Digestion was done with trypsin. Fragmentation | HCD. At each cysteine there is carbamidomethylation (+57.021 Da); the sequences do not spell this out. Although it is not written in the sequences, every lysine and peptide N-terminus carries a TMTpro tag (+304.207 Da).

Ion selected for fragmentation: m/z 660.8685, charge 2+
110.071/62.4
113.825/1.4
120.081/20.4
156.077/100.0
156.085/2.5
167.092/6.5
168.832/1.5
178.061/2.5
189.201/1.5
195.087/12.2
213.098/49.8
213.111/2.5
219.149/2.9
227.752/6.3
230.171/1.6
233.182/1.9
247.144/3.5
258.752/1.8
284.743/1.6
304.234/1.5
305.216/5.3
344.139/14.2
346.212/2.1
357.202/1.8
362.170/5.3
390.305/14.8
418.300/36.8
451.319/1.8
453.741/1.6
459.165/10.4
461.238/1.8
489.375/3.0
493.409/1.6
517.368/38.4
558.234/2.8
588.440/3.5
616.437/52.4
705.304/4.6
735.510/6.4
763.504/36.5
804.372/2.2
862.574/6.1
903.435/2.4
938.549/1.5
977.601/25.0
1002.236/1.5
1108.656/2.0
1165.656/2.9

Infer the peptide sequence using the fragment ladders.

The precursor ion at m/z 660.8685 carries charge 2+, so its neutral mass is 1319.722 Da.

y ions in order from the C-terminus, measured from water plus a proton (19.018):
y1 156.077: +137.059 = H
y2 213.098: +57.021 = G
y3 344.139: +131.041 = M
y4 459.165: +115.026 = D
y5 558.234: +99.069 = V
y6 705.304: +147.070 = F
y7 804.372: +99.068 = V
y8 903.435: +99.063 = V
Last y ion to whole peptide (MH+): 417.29 = L/I with the terminal +304.21

Start at 1.007 (a proton) and follow the b series from the N-terminus:
b1 418.300: +417.293 = L/I with the terminal +304.21
b2 517.368: +99.068 = V
b3 616.437: +99.069 = V
b4 763.504: +147.067 = F
b5 862.574: +99.070 = V
b6 977.601: +115.027 = D
b8 1165.656: +188.055 = perhaps G + M (order unknown)
Remainder from the last b ion to MH+ minus water: 137.06 = H

matched_peptide = IVVFVDMGH; calculated_mass = 1319.723 Da. Note that the steps do not separate L from I.

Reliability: 0.99
Labelled peaks:
immonium H	110.071
immonium F	120.081
y1+	156.077
y2-H2O+	195.087
y2+	213.098
internal VF-CO	219.149
internal VF	247.144
tag ion	305.216
y3+	344.139
internal VVF	346.212
internal FVD	362.170
a1+	390.305
b1+	418.300
y4+	459.165
internal VFVD	461.238
a2+	489.375
b2+	517.368
y5+	558.234
a3+	588.440
b3+	616.437
y6+	705.304
a4+	735.510
b4+	763.504
y7+	804.372
b5+	862.574
y8+	903.435
b6+	977.601
b8+	1165.656